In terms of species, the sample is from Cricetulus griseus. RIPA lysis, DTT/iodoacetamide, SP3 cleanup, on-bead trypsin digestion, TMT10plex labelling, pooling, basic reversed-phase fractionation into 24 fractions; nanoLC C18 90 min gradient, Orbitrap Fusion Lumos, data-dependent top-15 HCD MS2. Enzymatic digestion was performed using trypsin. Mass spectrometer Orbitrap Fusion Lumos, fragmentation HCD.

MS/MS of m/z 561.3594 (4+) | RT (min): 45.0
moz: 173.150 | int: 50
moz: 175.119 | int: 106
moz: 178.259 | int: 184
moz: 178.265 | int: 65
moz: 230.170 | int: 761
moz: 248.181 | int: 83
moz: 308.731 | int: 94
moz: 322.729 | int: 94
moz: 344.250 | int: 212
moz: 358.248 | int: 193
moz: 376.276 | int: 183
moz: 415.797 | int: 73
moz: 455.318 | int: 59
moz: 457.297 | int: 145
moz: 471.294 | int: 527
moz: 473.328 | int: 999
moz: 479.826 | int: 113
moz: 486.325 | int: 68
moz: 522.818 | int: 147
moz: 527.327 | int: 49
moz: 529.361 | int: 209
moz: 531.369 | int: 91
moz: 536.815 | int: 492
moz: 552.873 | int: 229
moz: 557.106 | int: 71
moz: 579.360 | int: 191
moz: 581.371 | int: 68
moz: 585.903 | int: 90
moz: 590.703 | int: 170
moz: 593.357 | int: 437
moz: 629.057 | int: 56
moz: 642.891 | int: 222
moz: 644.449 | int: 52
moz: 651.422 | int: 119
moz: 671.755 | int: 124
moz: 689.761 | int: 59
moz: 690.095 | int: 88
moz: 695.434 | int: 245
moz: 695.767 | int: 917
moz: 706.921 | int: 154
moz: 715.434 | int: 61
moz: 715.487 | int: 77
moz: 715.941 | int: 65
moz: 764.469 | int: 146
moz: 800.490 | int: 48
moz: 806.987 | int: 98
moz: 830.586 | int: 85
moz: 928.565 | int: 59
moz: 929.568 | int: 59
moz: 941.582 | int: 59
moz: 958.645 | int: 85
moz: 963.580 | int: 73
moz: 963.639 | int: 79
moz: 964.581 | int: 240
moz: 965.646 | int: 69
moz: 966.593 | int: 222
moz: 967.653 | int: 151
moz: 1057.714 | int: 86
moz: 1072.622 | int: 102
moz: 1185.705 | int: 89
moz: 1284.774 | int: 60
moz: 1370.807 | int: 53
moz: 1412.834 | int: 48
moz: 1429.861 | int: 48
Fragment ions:
376.276 y1 +K[+229.1629]
473.328 y2 +P
830.586 y3 +K[+229.1629]
415.797 y3++
958.645 y4 +Q
479.826 y4++
1057.714 y5 +V
529.361 y5++
585.903 y6++ +I
651.422 y7++ +M
715.941 y8++ +E
764.469 y9++ +P
644.449 b2 +[+229.1629]-GK[+229.1629]
322.729 b2++
715.487 b3 +A
358.248 b3++
941.582 b5 +PE
471.294 b5++
1072.622 b6 +M
536.815 b6++
1185.705 b7 +I
593.357 b7++
1284.774 b8 +V
642.891 b8++
1412.834 b9 +Q
706.921 b9++
590.703 b10+++ +K[+229.1629]
455.318 y2-H2O
557.106 precursor-NH3++++
486.325 int QK[+229.1629]
230.170 whole tag
Leading candidate: [+229.1629]-GK[+229.1629]APEMIVQK[+229.1629]PK[+229.1629] (prob. 99%)
Formula: C91[13C]16H184N20[15N]4O24S
Error: +1.4 ppm
Share of listed intensity explained: 57%
Backbone bonds with an ion: 10 of 11
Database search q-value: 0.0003